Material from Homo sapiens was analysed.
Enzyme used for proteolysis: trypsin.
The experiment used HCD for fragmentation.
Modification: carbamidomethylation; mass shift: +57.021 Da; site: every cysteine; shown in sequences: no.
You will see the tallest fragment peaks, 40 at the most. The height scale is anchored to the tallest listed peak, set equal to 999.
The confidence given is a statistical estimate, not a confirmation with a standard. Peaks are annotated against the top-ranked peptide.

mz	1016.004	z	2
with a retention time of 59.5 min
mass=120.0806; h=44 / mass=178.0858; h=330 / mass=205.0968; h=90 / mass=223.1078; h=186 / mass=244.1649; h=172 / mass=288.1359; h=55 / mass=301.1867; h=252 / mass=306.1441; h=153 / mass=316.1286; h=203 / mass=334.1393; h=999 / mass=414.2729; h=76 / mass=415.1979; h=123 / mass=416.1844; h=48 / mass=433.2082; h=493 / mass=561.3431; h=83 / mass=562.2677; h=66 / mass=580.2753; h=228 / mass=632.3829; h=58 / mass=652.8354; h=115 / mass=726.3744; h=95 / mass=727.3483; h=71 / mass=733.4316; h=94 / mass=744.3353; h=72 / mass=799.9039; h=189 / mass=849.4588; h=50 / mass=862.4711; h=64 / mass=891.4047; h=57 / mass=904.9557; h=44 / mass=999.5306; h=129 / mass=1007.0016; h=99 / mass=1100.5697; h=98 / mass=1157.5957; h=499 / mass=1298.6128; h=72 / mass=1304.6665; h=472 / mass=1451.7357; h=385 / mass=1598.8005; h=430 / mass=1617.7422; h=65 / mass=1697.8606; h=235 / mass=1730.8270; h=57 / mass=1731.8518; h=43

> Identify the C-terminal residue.
Residue: lysine (K).

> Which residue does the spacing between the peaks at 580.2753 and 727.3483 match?
They sit 147.0730 apart, and that matches phenylalanine (F) (residue mass 147.0684).

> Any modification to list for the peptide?
Yes; acetylation on the N-terminus.

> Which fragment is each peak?
y2 +PK: 244.16
y3 +G: 301.19
y4 +L: 414.27
y5 +F: 561.34
y6 +A: 632.38
y7 +T: 733.43
y8 +E: 862.47
y9 +H: 999.53
y10 +T: 1100.57
y11 +G: 1157.60
y12 +F: 1304.67
y12^2: 652.84
y13 +F: 1451.74
y13^2: 726.37
y14 +F: 1598.80
y14^2: 799.90
y15 +V: 1697.86
b2 +[Acetyl]-YQ: 334.14
b3 +V: 433.21
b4 +F: 580.28
b5 +F: 727.35
b13: 1617.74
b14 +L: 1730.83
y16-NH3^2: 904.96
b2-H2O: 316.13
b3-H2O: 415.20
b3-NH3: 416.18
b4-H2O: 562.27
a1: 178.09
a2: 306.14
precursor-H2O^2: 1007.00
internal-FG: 205.10
imm. F: 120.08

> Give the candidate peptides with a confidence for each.
[Acetyl]-YQVFFFGTHETAFLGPK [firm]

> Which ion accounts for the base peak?
It is b2 at m/z 334.1393: the first 2 residues (YQ), charge 1+.

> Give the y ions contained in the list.
y2, y3, y4, y5, y6, y7, y8, y9, y10, y11, y12, y13, y14 and y15.

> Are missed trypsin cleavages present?
No, none.

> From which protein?
Hepatoma-derived growth factor (HDGF, P51858), residues 45 to 61.